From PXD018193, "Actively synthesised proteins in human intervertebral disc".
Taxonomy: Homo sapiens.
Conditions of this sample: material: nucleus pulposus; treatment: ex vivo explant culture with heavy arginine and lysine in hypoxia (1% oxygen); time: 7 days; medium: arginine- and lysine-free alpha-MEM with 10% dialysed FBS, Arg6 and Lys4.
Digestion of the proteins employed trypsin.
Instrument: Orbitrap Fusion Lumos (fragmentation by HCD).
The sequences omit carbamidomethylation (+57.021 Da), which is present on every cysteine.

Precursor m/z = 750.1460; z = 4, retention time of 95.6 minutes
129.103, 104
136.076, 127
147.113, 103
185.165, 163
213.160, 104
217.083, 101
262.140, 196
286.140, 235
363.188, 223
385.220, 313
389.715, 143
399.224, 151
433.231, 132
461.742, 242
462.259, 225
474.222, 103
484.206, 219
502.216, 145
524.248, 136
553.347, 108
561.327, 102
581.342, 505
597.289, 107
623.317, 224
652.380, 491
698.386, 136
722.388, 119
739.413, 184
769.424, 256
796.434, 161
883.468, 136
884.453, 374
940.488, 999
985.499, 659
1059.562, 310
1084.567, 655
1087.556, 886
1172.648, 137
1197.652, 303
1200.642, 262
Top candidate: REVPVASGSGFIVSEDGLIVTN[+0.9840]AHVVTN[+0.9840]K
Conf.: secure, 99%
Error: +3.1 ppm; Share of listed intensity explained: 90%; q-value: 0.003; Residues the ladder does not order: R1-V3, P4-V5, V13-L18
Fragment annotation: y1 +K at 147.11, y2 +N[+0.9840] at 262.14, y3 +T at 363.19, y4 +V at 462.26, y5 +V at 561.33, y6 +H at 698.39, y7 +A at 769.42, y8 +N[+0.9840] at 884.45, y9 +T at 985.50, y10 +V at 1084.57, y11 +I at 1197.65, b3 +REV at 385.22, b5 +PV at 581.34, b6 +A at 652.38, b7 +S at 739.41, b8 +G at 796.43, b9 +S at 883.47, b10 +G at 940.49, b11 +F at 1087.56, b12 +I at 1200.64, y1-H2O at 129.10, b7-NH3 at 722.39, b8-H2O^2+ at 389.72, b9-H2O^2+ at 433.23, b10-H2O^2+ at 461.74, a5 at 553.35, a11 at 1059.56, a12 at 1172.65, int IV-CO at 185.17, int IV at 213.16, int SE at 217.08, int DGL at 286.14, int DGLI at 399.22